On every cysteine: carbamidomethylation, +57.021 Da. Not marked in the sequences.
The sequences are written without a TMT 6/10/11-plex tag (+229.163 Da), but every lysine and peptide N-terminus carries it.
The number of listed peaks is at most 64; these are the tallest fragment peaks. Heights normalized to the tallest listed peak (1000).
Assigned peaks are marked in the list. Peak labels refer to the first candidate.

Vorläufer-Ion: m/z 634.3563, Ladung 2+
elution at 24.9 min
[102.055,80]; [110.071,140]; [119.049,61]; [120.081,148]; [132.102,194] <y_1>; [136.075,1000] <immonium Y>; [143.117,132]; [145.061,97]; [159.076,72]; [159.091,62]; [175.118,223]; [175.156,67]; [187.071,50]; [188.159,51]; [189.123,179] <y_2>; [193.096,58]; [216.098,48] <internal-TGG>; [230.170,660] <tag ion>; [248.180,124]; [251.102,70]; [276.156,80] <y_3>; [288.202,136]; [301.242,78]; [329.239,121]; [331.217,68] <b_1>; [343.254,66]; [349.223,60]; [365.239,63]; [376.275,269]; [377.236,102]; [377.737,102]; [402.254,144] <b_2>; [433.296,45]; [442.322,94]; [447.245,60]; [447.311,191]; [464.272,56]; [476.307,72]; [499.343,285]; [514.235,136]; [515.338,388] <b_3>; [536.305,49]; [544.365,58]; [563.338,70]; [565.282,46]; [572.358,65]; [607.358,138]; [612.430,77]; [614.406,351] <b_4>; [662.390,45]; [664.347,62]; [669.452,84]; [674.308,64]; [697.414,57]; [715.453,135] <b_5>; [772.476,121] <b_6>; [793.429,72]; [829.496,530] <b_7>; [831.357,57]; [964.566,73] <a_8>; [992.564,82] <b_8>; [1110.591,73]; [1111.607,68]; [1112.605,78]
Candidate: TALVTGGYSGL, probability 0.99
PTMs: only the fixed ones
Calculated mass: 1266.7023 Da
Cleavages seen: 10 of 10
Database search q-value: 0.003
Measured neutral mass: 1266.698 Da
Cleavage: one end was not made by the enzyme
Order not shown by the fragments: none

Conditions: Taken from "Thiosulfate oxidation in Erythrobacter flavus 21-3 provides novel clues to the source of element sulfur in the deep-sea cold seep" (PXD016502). The sample comes from Qipengyuania flava. Sample conditions: strain: 21-3; genome: CP032228; material: cells; genotype: wild type; medium: 2216E marine broth in artificial seawater. The digesting enzyme was trypsin. Spectra from Q Exactive Plus, fragmentation method HCD.